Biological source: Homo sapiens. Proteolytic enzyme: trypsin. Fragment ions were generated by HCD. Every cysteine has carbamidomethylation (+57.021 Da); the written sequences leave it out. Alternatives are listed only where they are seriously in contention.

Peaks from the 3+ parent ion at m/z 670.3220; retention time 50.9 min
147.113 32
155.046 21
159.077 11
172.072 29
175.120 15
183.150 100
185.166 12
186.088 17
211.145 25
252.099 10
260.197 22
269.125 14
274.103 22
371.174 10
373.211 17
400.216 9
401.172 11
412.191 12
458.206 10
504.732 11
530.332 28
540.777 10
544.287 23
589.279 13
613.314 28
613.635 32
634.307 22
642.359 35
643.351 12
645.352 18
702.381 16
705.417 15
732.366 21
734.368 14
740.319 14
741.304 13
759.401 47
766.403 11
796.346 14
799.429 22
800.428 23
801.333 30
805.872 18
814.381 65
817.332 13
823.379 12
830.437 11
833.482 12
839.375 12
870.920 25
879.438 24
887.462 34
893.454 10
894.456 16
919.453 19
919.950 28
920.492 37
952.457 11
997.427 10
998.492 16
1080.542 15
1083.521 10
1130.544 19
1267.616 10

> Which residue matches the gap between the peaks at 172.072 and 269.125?
The gap amounts to 97.053; the matching residue is proline (P) at residue mass 97.053.

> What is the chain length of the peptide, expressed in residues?
Residue count: 20.

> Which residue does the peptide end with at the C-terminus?
K (lysine).

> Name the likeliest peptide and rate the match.
  GNPICSLHDQGAGGN(deam)GNVLK (0.98)

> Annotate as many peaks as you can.
y16^2 814.381
y8 759.401
y10 887.462
y1 147.113
b2 172.072
y5 530.332
y18^2+i 919.950
y17^2 870.920
y2 260.197
y13^2 634.307
b2-NH3 155.046
y18^2 919.453
y12 1130.544
y6 645.352
y16-NH3^2 805.872
internal-GAG 186.088
y7 702.381
y11-NH3 998.492
b15^2 740.319
y15^2 734.368
b3 269.125
b17-NH3^2 817.332
y9 830.437
b3-NH3 252.099
internal-PICS 458.206
y13 1267.616
internal-PIC 371.174

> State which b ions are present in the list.
b2, b3 and b15.

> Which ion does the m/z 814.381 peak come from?
Ion: y16^2. m/z: 814.381. Corresponds to the last 16 residues (CSLHDQGAGGNGNVLK), charge 2+.